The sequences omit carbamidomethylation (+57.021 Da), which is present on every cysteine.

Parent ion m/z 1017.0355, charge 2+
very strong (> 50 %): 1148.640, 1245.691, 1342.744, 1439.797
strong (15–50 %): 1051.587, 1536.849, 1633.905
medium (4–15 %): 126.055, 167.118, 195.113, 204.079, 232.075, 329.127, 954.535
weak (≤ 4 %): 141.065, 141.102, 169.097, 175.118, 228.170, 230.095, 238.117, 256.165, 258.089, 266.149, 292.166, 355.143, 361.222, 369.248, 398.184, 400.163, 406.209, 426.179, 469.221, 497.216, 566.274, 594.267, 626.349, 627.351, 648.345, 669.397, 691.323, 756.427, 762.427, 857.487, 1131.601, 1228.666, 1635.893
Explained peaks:
y1: 175.118
y7: 669.397
y9: 857.487
y10: 954.535
y11: 1051.587
y12: 1148.640
y13: 1245.691
y14: 1342.744
y15: 1439.797
y16: 1536.849
y17: 1633.905
b2: 232.075
b3: 329.127
b4: 400.163
b5: 497.216
b6: 594.267
b7: 691.323
y13-NH3: 1228.666
a2: 204.079
a5: 469.221
a6: 566.274
int AP-CO: 141.102
int PP-CO: 167.118
int AP: 169.097
int PP: 195.113
int PAP: 266.149
int PPP: 292.166
Candidate sequences:
* CAPAPPPPPPPPTSGPIGGLR [0.99]
Chemical formula: C92H145N25O25S; Intensity explained: 92%; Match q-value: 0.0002; Stretches of unproven order: C1-A2, T13-S14, G15-L20

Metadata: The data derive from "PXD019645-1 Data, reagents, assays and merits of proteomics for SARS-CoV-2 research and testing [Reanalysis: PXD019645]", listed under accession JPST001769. Protein cleavage by trypsin. Spectra were acquired on Orbitrap Fusion Lumos.